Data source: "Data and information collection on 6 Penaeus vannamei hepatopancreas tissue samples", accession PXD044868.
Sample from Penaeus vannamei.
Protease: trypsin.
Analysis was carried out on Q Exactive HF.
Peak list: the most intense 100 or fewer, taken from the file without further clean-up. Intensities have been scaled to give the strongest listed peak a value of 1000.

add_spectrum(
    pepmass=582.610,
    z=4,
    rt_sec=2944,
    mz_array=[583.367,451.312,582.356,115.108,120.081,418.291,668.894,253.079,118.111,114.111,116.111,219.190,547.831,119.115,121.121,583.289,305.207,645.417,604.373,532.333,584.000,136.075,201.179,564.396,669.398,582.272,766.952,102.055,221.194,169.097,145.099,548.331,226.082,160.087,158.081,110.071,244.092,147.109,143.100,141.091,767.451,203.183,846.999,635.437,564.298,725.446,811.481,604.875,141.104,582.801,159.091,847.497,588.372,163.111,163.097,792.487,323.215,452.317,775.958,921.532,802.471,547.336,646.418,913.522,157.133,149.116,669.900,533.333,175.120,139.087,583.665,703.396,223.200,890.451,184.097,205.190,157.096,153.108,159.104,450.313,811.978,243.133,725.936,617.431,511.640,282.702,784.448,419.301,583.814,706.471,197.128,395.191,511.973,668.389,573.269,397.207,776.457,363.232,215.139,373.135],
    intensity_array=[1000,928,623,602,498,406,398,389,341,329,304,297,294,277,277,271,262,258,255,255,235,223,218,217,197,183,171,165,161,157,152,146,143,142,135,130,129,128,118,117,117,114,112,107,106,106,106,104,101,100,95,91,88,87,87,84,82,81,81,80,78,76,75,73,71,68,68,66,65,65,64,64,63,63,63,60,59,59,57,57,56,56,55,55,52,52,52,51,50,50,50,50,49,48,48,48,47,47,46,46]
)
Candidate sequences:
1. [iTRAQ8plex]-LEDK[iTRAQ8plex]LELTAAAIK[iTRAQ8plex] [confident]
Formula: C84[13C]21H183N24[15N]3O30
Calculated monoisotopic mass: 2326.4240 Da
Share of listed intensity explained: 42%
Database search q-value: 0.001
Source protein: Putative collagen alpha-1(V) chain isoform X2 (C7M84_023331, A0A3R7MIH1)
Taxon: Penaeus vannamei
Peak labels: 451.312 y(1), 564.396 y(2), 282.702 y(2)²⁺, 635.437 y(3), 706.471 y(4), 418.291 b(1), 547.336 b(2), 547.831 b(4)²⁺, 604.373 b(5)²⁺, 668.894 b(6)²⁺, 725.446 b(7)²⁺, 775.958 b(8)²⁺, 811.481 b(9)²⁺, 846.999 b(10)²⁺, 766.952 b(8)-H2O²⁺, 802.471 b(9)-H2O²⁺, 102.055 imm E, 114.111 reporter, 115.108 reporter, 116.111 reporter, 118.111 reporter, 119.115 reporter, 121.121 reporter, 452.317 y(1) iso1, 548.331 b(4)²⁺ iso1, 604.875 b(5)²⁺ iso1, 669.398 b(6)²⁺ iso1, 669.900 b(6)²⁺ iso2, 767.451 b(8)-H2O²⁺ iso1, 776.457 b(8)²⁺ iso1, 811.978 b(9)²⁺ iso1, 847.497 b(10)²⁺ iso1